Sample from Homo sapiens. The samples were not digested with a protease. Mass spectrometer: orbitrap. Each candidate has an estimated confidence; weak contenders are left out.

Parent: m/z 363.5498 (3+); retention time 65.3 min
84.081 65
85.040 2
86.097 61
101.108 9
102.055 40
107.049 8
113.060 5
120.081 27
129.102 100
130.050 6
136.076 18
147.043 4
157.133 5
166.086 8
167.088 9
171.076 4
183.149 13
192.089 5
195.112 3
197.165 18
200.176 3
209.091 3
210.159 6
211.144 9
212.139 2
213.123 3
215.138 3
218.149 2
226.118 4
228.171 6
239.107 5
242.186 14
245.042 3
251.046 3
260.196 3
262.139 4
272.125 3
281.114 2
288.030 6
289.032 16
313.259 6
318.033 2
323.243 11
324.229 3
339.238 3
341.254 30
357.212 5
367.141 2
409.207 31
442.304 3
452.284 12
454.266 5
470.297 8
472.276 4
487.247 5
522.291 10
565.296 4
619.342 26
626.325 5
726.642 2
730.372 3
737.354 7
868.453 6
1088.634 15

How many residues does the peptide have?
Peptide length = 9 residues.

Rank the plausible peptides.
1) KVIEPLKDF 99%

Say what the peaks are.
y1 = 166.086, y2 = 281.114, y3 = 409.207, y4 = 522.291, y5 = 619.342, b2 = 228.171, b3 = 341.254, b4 = 470.297, y6-H2O = 730.372, b2-H2O = 210.159, b2-NH3 = 211.144, b3-H2O = 323.243, b3-NH3 = 324.229, b4-H2O = 452.284, a1 = 101.108, a2 = 200.176, a3 = 313.259, a4 = 442.304, prec = 1088.634, PLK internal = 339.238, LKD internal = 357.212, PLKD internal = 454.266, immonium K-NH3 = 84.081, immonium L/I = 86.097, immonium E = 102.055, immonium F = 120.081

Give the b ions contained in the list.
b2, b3 and b4.

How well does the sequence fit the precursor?
Using the theoretical m/z of 363.5499, one obtains an error of -0.2 ppm.

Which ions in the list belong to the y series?
y1, y2, y3, y4 and y5.